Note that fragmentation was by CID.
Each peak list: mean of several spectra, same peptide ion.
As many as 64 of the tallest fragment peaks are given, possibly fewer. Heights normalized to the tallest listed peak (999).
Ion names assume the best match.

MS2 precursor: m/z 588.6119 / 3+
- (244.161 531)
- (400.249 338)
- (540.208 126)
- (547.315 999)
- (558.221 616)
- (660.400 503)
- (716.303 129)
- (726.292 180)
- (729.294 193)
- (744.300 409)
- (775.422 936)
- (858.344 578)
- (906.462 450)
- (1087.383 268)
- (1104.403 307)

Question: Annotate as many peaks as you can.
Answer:
m/z 244.161: y(2)
m/z 400.249: y(4)
m/z 547.315: y(5)
m/z 660.400: y(6)
m/z 775.422: y(7)
m/z 906.462: y(8)
m/z 558.221: b(4)
m/z 744.300: b(5)
m/z 858.344: b(6)
m/z 1104.403: b(8)
m/z 540.208: b(4)-H2O
m/z 726.292: b(5)-H2O
m/z 1087.383: b(8)-NH3
m/z 716.303: a(5)

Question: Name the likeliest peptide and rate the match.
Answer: EHYQWNMDIFGVPK (confident)

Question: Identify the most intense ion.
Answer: m/z 547.315 is assigned as y(5), that is, the last 5 residues (FGVPK), charge 1+.

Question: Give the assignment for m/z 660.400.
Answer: You are looking at y(6) at m/z 660.400, which corresponds to the last 6 residues (IFGVPK), charge 1+.

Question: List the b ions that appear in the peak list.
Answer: b4, b5, b6 and b8.